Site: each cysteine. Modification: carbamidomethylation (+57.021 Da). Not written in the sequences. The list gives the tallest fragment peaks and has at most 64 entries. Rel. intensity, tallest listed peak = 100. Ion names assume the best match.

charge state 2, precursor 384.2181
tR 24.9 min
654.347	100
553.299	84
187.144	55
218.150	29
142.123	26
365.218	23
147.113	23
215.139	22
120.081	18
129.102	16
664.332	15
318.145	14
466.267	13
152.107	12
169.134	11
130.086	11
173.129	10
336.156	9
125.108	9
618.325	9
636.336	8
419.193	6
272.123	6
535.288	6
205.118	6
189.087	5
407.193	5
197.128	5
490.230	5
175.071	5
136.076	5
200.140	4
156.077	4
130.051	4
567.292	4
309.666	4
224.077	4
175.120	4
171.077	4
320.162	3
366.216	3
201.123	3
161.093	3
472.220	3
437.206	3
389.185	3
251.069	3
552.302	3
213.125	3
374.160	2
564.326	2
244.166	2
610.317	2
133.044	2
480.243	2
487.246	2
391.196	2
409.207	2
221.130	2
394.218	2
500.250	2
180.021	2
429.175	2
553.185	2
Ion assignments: y1 +K = 147.113 | y2 +A = 218.150 | y3 +F = 365.218 | y4 +T = 466.267 | y5 +S = 553.299 | y6 +T = 654.347 | b2 +LT = 215.139 | y1-H2O = 129.102 | y1-NH3 = 130.086 | y2-H2O = 200.140 | y2-NH3 = 201.123 | y5-H2O = 535.288 | y6-H2O = 636.336 | b2-H2O = 197.128 | a2 = 187.144 | internal TS-CO = 161.093 | internal TS-H2O = 171.077 | internal TS = 189.087 | internal STF-H2O = 318.145 | internal TFA = 320.162 | internal STF = 336.156 | internal STFA = 407.193 | internal TSTF = 437.206 | imm. F = 120.081
Peptide call: LTSTFAK
Confidence: very strong, 99%
Also possible: n/a
PTMs: none; Formula: C35H58N8O11; Error: -1.1 ppm; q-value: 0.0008; Neutral mass: 766.422 Da

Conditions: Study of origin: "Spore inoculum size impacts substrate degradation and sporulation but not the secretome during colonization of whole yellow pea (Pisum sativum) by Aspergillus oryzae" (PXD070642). Species in the dataset: Lathyrus oleraceus and Aspergillus oryzae RIB40. Sample details: material: aqueous extract of colonized pea; time: 7 days; medium: whole yellow pea (solid-state fermentation). Peptides were produced with trypsin as the protease. The instrument used was Orbitrap Exploris 480.